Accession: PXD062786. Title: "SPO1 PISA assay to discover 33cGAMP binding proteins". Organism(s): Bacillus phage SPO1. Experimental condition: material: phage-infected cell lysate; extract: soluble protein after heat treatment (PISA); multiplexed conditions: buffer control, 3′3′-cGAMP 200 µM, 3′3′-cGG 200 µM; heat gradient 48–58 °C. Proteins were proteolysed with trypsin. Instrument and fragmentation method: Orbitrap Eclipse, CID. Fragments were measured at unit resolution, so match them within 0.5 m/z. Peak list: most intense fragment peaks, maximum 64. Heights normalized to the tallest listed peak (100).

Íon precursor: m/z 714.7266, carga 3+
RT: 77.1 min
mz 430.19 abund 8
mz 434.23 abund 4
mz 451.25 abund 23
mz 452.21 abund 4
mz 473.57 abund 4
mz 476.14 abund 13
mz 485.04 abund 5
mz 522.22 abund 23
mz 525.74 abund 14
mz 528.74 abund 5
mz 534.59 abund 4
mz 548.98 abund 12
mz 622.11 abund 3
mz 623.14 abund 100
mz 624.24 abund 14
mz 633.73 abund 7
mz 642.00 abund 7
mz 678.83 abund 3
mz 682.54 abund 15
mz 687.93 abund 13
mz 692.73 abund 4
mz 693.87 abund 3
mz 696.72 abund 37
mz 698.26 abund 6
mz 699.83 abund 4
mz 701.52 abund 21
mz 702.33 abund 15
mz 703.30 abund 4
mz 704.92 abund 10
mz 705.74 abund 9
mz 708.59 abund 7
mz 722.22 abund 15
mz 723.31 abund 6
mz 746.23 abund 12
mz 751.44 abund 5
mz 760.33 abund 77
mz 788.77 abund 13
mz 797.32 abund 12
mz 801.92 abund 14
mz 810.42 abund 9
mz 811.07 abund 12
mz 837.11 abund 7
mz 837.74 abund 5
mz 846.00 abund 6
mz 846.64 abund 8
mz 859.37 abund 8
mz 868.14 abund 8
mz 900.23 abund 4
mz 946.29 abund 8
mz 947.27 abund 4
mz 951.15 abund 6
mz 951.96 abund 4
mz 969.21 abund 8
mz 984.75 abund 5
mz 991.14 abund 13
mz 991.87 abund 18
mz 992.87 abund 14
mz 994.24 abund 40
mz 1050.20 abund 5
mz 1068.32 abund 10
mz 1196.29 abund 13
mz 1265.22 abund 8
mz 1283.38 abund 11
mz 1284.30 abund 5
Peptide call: [+304.2071]-EDGVYTVQSHVTAK[+304.2071] 0.99
Mods: a TMTpro tag on the N-terminus and a TMTpro tag on K14
Elemental formula: C82[13C]14H154N20[15N]4O30
Monoisotopic mass: 2141.1614 Da
Intensity explained: 52%
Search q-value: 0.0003
Neutral mass: 2141.158 Da
Peak assignments: 623.14 = y3; 760.33 = b11²⁺; 451.25 = y1; 522.22 = y2; 722.22 = y4; 801.92 = b12-H2O²⁺; 624.24 = y3 iso1; 1196.29 = b8; 548.98 = b2; 811.07 = b12²⁺; 797.32 = y12²⁺; 1283.38 = b9; 1068.32 = b7; 969.21 = b6; 946.29 = y6; 859.37 = y5; 868.14 = b5; 430.19 = y5²⁺; 723.31 = y4 iso1; 951.15 = b6-H2O; 1284.30 = b9 iso1; 452.21 = y1 iso1; 534.59 = b7²⁺; 473.57 = y6²⁺; 947.27 = y6 iso1